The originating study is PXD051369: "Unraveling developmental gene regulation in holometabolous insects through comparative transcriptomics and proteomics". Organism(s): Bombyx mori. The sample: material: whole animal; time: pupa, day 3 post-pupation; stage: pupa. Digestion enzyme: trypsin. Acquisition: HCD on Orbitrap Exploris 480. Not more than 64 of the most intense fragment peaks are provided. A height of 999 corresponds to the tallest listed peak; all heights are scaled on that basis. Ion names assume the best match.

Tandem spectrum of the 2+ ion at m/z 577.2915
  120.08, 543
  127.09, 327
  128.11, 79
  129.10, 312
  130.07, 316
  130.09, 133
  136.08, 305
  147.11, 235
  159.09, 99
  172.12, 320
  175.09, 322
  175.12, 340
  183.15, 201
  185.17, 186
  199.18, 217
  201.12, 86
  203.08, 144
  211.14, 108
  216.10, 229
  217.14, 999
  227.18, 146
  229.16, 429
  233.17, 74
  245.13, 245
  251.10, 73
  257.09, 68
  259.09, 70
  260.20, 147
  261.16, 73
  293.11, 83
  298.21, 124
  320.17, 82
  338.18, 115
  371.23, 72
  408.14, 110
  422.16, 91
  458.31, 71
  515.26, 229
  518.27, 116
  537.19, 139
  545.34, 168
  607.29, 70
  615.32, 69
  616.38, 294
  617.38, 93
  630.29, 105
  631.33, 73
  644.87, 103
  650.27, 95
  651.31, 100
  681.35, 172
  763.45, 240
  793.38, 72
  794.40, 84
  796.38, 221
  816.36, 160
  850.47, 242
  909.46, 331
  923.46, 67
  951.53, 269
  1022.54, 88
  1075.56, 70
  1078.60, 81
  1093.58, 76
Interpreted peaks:
129.10: y1-H2O
130.09: y1-NH3
136.08: immonium Y
147.11: y1
217.14: a2
245.13: b2
260.20: y2
371.23: y3-H2O
408.14: int(DYE)
422.16: int(YEE)
537.19: int(DYEE)
681.35: y5
796.38: y6
909.46: y7
1022.54: y8
Putative peptide: MLIDYEEIK - 0.90
Modified residues: none
Precursor error: -4.5 ppm
Bonds covered: 6 of 8
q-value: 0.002
Order taken from the database: Y5-E7
Probable co-eluting peptide: AMTSFASGIIR (2+), giving y1 175.12, b2 203.08, y4 458.31, y5 545.34, y6 616.38, y7 763.45, y9 951.53